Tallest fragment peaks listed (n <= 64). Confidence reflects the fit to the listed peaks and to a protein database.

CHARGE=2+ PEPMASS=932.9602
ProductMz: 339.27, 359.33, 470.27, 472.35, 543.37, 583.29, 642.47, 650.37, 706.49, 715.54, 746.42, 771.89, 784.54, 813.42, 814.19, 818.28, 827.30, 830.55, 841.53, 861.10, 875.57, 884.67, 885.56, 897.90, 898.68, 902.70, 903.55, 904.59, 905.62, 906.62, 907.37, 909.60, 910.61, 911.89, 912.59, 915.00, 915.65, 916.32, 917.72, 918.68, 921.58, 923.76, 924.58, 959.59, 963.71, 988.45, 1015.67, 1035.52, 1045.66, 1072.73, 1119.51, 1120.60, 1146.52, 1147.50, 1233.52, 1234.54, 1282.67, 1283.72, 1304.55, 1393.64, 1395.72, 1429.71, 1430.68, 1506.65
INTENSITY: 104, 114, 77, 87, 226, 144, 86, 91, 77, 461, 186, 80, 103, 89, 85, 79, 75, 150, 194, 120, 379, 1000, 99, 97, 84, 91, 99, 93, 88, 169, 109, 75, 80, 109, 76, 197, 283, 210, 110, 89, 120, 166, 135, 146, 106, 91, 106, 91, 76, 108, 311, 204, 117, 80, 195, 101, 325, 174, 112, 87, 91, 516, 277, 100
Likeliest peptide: DPQELYC[Carbamidomethyl]ESTVAIIAR
Certainty: 0.99
Mods: carbamidomethylation on C7
Calculated monoisotopic mass: 1863.9037 Da
Error: +1.2 ppm
Explained intensity: 32%
Backbone bonds with an ion: 11 of 15
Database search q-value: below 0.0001
Order not fixed by the main ion series: Q3-E4, S9-T10, I14-R16
Matched peaks: 875.57 is y15 2+; 1282.67 is y11; 1119.51 is y10; 543.37 is y5; 1120.60 is y10 isotope; 746.42 is b6; 1283.72 is y11 isotope; 830.55 is y8; 959.59 is y9; 583.29 is b5; 359.33 is y3; 1304.55 is b11-H2O; 1506.65 is b13; 1395.72 is y12; 1035.52 is b8; 472.35 is y4; 1393.64 is b12; 642.47 is y6; 470.27 is b4; 827.30 is y14 2+

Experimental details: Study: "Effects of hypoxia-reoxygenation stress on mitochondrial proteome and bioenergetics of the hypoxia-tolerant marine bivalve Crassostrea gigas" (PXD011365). In terms of species, the sample is from Magallana gigas. Recorded for this sample: material: gill mitochondria; extract: phosphoprotein-enriched mitochondrial proteins. Protein digestion was performed with trypsin. The fragment scans are low resolution (about ±0.5 m/z).